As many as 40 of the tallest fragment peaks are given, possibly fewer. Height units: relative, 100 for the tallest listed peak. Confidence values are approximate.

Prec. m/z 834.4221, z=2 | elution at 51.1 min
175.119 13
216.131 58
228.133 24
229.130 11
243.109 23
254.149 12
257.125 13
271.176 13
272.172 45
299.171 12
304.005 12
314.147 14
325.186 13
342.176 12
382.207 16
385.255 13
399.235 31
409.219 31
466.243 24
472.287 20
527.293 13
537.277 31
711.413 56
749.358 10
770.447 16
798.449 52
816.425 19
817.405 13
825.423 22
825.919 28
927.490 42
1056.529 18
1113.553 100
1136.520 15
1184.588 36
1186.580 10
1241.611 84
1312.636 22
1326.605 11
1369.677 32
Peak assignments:
175.119: y1
272.172: y2
385.255: y3
472.287: y4
711.413: y7
798.449: y8
927.490: y9
1056.529: y10
1113.553: y11
1184.588: y12
1241.611: y13
1312.636: y14
1369.677: y15
228.133: b3
299.171: b4
409.219: b6-H2O
466.243: b7-H2O
537.277: b8-H2O
271.176: a4
825.423: precursor-H2O++
257.125: internal-GAGA
825.919: precursor-H2O++ isotope
Top hit: GLGAGAGAGEESPAASLPR
How sure: 99%
Competing matches: nothing close
Mods: none | Chemical formula: C69H114N22O26 | Theoretical neutral mass: 1666.8275 Da | Explained intensity: 70% | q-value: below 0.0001 | Source protein: Membrane-associated progesterone receptor component 1 (PGRMC2, F6QJJ8) | Location: 103-121

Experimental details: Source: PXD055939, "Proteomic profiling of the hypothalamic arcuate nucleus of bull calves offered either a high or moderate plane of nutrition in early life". Species sampled: Bos taurus. Experimental condition: material: hypothalamic arcuate nucleus. The proteins were cleaved with trypsin. Mass spectrometer Q Exactive HF, fragmentation HCD.